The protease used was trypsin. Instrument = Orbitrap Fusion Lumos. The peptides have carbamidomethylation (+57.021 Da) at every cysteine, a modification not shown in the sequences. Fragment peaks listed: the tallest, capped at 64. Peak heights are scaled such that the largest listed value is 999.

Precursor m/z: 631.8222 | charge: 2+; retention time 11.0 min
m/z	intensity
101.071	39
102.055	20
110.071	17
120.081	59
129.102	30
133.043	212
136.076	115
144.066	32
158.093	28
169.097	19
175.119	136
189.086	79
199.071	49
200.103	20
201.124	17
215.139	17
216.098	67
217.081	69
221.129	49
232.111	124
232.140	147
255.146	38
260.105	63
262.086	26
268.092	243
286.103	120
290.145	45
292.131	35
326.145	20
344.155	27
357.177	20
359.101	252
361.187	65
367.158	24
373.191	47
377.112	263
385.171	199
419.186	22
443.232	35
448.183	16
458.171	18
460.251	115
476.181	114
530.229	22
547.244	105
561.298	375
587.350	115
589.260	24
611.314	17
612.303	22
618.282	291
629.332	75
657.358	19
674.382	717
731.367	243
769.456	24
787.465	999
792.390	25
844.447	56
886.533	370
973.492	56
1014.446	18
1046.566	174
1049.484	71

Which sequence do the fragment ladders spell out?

The precursor at m/z 631.8222, charge 2+, has a neutral mass of 1261.630 Da.

y ions read from the C-terminal end; the starting point is water plus a proton (19.018):
y1 175.119: +156.101 = R
y2 232.140: +57.021 = G
y3 361.187: +129.047 = E
y4 460.251: +99.064 = V
y5 561.298: +101.047 = T
y6 674.382: +113.084 = L/I
y7 787.465: +113.083 = L/I
y8 886.533: +99.068 = V
y9 1046.566: +160.033 = C(+57.02)
Gap from the last y ion to MH+: 216.07 = perhaps D + T, or E + S (order unknown)

Reading from the N-terminal end, the b series starts at a proton (1.007):
b2 217.081: +216.074 = perhaps D + T, or E + S (order unknown)
b3 377.112: +160.031 = C(+57.02)
b4 476.181: +99.069 = V
b5 589.260: +113.079 = L/I

Together the steps give <gap 216.074>CVLLTVEGR, with each open stretch written as its mass. Leu and Ile weigh the same, so both are written L.

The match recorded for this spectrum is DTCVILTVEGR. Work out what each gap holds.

Gap 216.074 -> DT (216.075)
Total: 1261.634 Da calculated, 1261.630 Da from the precursor.

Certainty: 0.99
What each peak is: y1 = 175.12, y2 = 232.14, y3 = 361.19, y4 = 460.25, y5 = 561.30, y6 = 674.38, y7 = 787.47, y8 = 886.53, y9 = 1046.57, b2 = 217.08, b3 = 377.11, b4 = 476.18, b5 = 589.26, y1-NH3 = 158.09, y3-NH3 = 344.16, y6-NH3 = 657.36, y7-H2O = 769.46, b2-H2O = 199.07, b3-H2O = 359.10, b4-H2O = 458.17, a2 = 189.09, a4 = 448.18, internal-TV = 201.12, internal-LT = 215.14, internal-CV-CO = 232.11, internal-CV = 260.11, internal-TC = 262.09, internal-CVI = 373.19, Imm-E = 102.06, Imm-C(cam) = 133.04